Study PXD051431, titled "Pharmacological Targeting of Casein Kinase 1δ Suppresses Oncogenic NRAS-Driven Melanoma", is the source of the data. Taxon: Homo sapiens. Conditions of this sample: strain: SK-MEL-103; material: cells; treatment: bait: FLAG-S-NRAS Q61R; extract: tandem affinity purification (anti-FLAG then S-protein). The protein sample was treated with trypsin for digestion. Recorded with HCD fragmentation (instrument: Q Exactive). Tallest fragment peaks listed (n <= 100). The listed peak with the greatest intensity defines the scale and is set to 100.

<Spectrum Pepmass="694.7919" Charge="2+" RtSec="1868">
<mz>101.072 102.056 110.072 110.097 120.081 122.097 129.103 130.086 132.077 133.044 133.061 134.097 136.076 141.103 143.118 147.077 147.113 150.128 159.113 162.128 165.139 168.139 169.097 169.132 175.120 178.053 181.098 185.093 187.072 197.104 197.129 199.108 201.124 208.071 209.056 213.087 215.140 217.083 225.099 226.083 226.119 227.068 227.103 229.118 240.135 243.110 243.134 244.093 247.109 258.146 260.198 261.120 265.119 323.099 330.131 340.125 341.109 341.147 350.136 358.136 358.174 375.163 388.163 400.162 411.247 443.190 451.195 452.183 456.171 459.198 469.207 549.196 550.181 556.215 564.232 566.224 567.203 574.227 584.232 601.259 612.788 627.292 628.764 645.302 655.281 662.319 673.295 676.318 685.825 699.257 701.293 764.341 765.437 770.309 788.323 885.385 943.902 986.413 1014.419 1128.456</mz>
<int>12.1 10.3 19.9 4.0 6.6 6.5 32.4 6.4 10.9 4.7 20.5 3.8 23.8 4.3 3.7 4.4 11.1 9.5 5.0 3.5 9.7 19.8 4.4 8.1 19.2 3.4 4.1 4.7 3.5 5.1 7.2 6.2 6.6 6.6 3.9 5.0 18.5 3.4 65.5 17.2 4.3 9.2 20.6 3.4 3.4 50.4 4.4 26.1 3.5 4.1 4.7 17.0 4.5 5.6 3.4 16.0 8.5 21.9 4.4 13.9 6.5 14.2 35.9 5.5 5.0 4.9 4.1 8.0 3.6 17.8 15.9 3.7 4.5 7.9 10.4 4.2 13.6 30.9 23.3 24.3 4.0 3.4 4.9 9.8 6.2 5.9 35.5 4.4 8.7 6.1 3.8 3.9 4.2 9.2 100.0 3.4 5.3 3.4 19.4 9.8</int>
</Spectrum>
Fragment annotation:
m/z 133.06: y1
m/z 261.12: y2
m/z 375.16: y3
m/z 601.26: y5
m/z 225.10: b2
m/z 388.16: b3
m/z 459.20: b4
m/z 574.23: b5
m/z 673.30: b6
m/z 788.32: b7
m/z 443.19: b8++
m/z 1014.42: b9
m/z 1128.46: b10
m/z 628.76: b11++
m/z 243.11: y2-H2O
m/z 244.09: y2-NH3
m/z 358.14: y3-NH3
m/z 584.23: y5-NH3
m/z 699.26: y6-NH3
m/z 556.22: b5-H2O
m/z 655.28: b6-H2O
m/z 770.31: b7-H2O
m/z 197.10: a2
m/z 645.30: a6
m/z 185.09: internal DP-CO
m/z 187.07: internal AD
m/z 199.11: internal PE-CO
m/z 213.09: internal DP
m/z 227.10: internal PE
m/z 330.13: internal DVD
m/z 341.15: internal PEN
m/z 350.14: internal YAD
m/z 456.17: internal DPEN
m/z 469.21: internal PENQ
m/z 101.07: imm(Q)
m/z 102.06: imm(E)
m/z 110.07: imm(H)
m/z 136.08: imm(Y)
Candidate sequences: {"SHYADVDPENQN": "secure, 99%"}
Modified residues: none
Elemental formula: C57H81N17O24
Theoretical neutral mass: 1387.5640 Da
Precursor error: +3.7 ppm
Share of listed intensity explained: 62%
Precursor neutral mass: 1387.569 Da
Order not shown by the fragments: S1-H2